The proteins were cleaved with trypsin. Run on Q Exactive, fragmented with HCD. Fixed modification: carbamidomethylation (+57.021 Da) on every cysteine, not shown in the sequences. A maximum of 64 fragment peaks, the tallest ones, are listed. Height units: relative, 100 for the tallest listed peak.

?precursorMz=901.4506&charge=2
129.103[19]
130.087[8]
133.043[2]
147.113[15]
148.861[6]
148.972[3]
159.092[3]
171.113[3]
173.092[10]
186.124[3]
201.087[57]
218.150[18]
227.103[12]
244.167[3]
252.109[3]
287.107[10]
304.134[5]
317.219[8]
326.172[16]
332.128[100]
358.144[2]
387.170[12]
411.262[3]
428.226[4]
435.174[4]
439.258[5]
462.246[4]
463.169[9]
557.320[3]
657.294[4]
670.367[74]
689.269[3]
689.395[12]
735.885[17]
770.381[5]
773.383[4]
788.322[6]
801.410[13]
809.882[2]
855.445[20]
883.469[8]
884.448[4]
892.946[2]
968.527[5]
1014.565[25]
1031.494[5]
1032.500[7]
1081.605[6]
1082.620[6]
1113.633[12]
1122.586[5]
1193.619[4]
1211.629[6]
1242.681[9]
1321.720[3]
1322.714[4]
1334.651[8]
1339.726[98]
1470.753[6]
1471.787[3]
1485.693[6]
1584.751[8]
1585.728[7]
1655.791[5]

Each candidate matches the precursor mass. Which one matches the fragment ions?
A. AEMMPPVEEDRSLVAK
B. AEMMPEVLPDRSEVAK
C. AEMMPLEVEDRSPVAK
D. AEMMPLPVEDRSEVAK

Answer: B, AEMMPEVLPDRSEVAK.

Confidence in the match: confident
Labelled peaks: 147.113 -> y1, 218.150 -> y2, 317.219 -> y3, 689.395 -> y6, 1014.565 -> y9, 1113.633 -> y10, 557.320 -> y10++, 1242.681 -> y11, 1339.726 -> y12, 670.367 -> y12++, 1470.753 -> y13, 735.885 -> y13++, 801.410 -> y14++, 201.087 -> b2, 332.128 -> b3, 463.169 -> b4, 689.269 -> b6, 788.322 -> b7, 1485.693 -> b13, 1584.751 -> b14, 1655.791 -> b15, 129.103 -> y1-H2O, 130.087 -> y1-NH3, 883.469 -> y8-H2O, 884.448 -> y8-NH3, 1321.720 -> y12-H2O, 1322.714 -> y12-NH3, 173.092 -> a2, 304.134 -> a3, 435.174 -> a4, 892.946 -> precursor-NH3++, 171.113 -> int. VA, 227.103 -> int. PE, 326.172 -> int. PEV, 358.144 -> int. MPE, 439.258 -> int. PEVL